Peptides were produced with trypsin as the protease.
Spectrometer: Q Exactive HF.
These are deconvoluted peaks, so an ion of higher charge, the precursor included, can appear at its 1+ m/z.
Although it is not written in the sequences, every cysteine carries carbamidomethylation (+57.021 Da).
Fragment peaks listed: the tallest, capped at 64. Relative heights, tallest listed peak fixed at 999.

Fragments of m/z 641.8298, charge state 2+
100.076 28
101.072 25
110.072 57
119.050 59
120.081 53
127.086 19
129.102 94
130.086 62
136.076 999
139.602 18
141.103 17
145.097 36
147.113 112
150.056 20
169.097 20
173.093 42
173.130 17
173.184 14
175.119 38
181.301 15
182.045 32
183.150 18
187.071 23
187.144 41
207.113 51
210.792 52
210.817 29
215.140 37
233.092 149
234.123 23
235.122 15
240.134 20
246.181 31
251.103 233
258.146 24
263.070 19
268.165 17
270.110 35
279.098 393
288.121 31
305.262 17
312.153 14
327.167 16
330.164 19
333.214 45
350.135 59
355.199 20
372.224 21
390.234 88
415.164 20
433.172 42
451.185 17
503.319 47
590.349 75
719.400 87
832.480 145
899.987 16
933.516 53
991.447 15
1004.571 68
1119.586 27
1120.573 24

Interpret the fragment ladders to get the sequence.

Precursor: m/z 641.8298; charge: 2+; neutral mass: 1281.645 Da.

The y ions, taken from the C-terminus, build up from water plus a proton (19.018):
y1 147.113: +128.095 = K
y2 246.181: +99.068 = V
y3 333.214: +87.033 = S
y4 390.234: +57.020 = G
y5 503.319: +113.085 = L/I
y6 590.349: +87.030 = S
y7 719.400: +129.051 = E
y8 832.480: +113.080 = L/I
y9 933.516: +101.036 = T
y10 1004.571: +71.055 = A
y11 1119.586: +115.015 = D
From the final y ion to the full peptide (MH+): 163.07 = Y

The b-ion series, read from the N-terminus, with a start of 1.007 (one proton):
b2 279.098: +278.091 = perhaps D + Y, or F + M, or M + M(+15.99) (order unknown)
b3 350.135: +71.037 = A
b4 451.185: +101.050 = T

The peptide in the match is YDATLESIGSVK, at 1281.645 Da by calculation. The steps do not tell L from I, so the letters chosen there are not shown by the ladders.

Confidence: very strong, 99%
Fragment annotation:
m/z 147.113: y1 +K
m/z 246.181: y2 +V
m/z 333.214: y3 +S
m/z 390.234: y4 +G
m/z 503.319: y5 +I
m/z 590.349: y6 +S
m/z 719.400: y7 +E
m/z 832.480: y8 +L
m/z 933.516: y9 +T
m/z 1004.571: y10 +A
m/z 1119.586: y11 +D
m/z 279.098: b2 +YD
m/z 350.135: b3 +A
m/z 451.185: b4 +T
m/z 129.102: y1-18
m/z 130.086: y1-17
m/z 372.224: y4-18
m/z 433.172: b4-18
m/z 251.103: a2
m/z 145.097: int(AT-28)
m/z 173.093: int(AT)
m/z 187.071: int(DA)
m/z 187.144: int(TL-28)
m/z 215.140: int(TL)
m/z 240.134: int(SIG-18)
m/z 258.146: int(SIG)
m/z 270.110: int(DAT-18)
m/z 288.121: int(DAT)
m/z 330.164: int(LES)
m/z 136.076: imm Y